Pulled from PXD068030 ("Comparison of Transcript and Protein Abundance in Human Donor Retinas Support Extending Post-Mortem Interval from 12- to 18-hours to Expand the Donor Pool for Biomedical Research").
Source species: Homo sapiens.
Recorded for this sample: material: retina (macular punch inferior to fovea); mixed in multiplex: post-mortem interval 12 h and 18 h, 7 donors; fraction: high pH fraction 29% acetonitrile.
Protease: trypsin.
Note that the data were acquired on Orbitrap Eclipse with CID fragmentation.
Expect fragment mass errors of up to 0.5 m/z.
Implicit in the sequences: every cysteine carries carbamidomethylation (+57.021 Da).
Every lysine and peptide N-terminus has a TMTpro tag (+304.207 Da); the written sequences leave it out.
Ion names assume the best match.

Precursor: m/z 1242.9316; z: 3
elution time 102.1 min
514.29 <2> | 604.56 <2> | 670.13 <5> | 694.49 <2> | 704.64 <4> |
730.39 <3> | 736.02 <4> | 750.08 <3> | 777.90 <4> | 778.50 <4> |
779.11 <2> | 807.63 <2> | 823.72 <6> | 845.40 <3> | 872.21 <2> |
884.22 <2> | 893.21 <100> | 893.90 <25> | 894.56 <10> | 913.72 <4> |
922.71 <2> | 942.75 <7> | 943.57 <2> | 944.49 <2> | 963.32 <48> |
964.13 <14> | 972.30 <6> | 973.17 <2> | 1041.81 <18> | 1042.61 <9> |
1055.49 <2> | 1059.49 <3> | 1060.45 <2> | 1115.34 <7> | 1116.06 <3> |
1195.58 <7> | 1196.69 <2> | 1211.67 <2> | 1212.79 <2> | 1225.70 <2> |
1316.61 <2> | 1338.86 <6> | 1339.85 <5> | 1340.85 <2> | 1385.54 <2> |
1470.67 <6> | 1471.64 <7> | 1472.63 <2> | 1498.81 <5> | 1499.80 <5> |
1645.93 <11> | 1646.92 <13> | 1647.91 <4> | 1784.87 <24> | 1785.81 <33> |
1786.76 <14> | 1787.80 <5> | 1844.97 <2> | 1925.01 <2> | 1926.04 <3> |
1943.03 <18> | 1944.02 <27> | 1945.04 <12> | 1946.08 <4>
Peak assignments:
ion	m/z
y4+	514.29
b3+	694.49
y6+	730.39
y13++	736.02
b4+	807.63
y7+	845.40
y16++	893.21
a5+	894.56
y17++	942.75
y19++	1041.81
y9+	1059.49
y9+ M+1	1060.45
y20++	1115.34
b8+	1225.70
y11+	1316.61
b9+	1338.86
b9+ M+1	1339.85
y13+	1470.67
b10+	1498.81
b10+ M+1	1499.80
b11+	1645.93
y16+	1784.87
y16+ M+1	1785.81
b14+	1943.03
Possible identities: {"ILYLDSSEICFPTVPGCPGAWDVDSENPQR": 0.99}
Modifications: only the fixed ones | Molecular formula: C158[13C]7H249N39[15N]2O53S2 | Error: +1.7 ppm | Bonds covered: 14 of 29 | Protein match: Extended synaptotagmin-1 (ESYT1, Q9BSJ8) | Residues: 595-624 | Measured neutral mass: 3725.773 Da